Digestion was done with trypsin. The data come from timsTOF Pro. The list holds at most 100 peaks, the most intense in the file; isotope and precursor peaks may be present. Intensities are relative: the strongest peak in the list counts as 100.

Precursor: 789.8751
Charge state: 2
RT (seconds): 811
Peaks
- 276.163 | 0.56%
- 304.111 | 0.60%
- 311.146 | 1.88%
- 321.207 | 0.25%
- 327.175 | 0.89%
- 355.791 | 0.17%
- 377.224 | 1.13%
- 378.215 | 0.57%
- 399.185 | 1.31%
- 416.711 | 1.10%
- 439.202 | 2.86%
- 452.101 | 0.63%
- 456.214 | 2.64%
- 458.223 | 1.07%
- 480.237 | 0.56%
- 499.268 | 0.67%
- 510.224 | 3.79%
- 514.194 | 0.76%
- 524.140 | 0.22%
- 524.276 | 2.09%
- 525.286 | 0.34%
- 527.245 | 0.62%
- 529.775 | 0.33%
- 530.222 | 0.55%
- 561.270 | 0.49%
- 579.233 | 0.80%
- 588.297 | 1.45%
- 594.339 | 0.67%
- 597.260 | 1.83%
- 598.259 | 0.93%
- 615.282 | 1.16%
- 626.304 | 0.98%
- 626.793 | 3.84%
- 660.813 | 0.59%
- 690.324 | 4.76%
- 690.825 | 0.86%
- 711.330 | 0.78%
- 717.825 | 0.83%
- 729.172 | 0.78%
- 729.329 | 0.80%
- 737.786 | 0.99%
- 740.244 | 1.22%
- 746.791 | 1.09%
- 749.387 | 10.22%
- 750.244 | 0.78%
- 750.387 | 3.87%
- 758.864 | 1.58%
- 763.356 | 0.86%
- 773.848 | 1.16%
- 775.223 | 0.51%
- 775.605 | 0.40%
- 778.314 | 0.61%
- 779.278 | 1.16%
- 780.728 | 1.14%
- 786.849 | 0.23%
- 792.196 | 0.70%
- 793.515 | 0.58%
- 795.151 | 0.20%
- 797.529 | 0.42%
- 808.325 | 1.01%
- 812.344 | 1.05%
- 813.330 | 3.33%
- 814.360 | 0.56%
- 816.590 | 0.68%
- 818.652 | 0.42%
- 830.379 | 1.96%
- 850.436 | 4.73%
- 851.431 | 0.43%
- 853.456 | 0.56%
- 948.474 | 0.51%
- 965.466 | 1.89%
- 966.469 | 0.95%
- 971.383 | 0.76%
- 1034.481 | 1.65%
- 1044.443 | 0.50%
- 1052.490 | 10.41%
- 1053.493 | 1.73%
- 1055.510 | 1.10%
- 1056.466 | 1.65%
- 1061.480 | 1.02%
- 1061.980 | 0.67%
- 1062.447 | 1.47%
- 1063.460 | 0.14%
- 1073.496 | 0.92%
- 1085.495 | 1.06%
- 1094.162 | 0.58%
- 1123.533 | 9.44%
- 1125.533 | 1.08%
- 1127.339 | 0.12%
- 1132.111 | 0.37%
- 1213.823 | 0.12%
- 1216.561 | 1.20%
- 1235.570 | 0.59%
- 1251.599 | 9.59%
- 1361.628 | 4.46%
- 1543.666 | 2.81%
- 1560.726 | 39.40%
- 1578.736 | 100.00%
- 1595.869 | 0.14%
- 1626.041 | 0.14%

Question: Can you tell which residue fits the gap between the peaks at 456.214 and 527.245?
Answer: The separation is 71.031, consistent with alanine (A) at residue mass 71.037.

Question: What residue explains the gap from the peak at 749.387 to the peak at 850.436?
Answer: A residue mass of 101.048, that of threonine (T), matches the observed gap of 101.049.

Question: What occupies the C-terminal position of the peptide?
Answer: Arginine, R.

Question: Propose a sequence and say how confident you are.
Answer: QAQQASDTPQFTTR
Confidence: near certain, 99%

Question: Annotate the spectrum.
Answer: y2 276.163, internal SDT 304.111, y7-H2O^2 416.711, b4-NH3 439.202, b4 456.214, b5-NH3 510.224, y4 524.276, b5 527.245, b6-NH3 597.260, b6-NH3+i 598.259, y11^2 626.304, y12^2 690.324, y12^2+i 690.825, y6 749.387, y6+i 750.387, b8-H2O 812.344, b8-NH3 813.330, b8 830.379, y7 850.436, y8 965.466, y8+i 966.469, y9-H2O 1034.481, y9 1052.490, y9+i 1053.493, y10 1123.533, y11 1251.599, y12-H2O 1361.628, precursor 1578.736

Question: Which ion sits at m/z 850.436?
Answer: m/z 850.436 is assigned as y7, that is, the last 7 residues (TPQFTTR), charge 1+.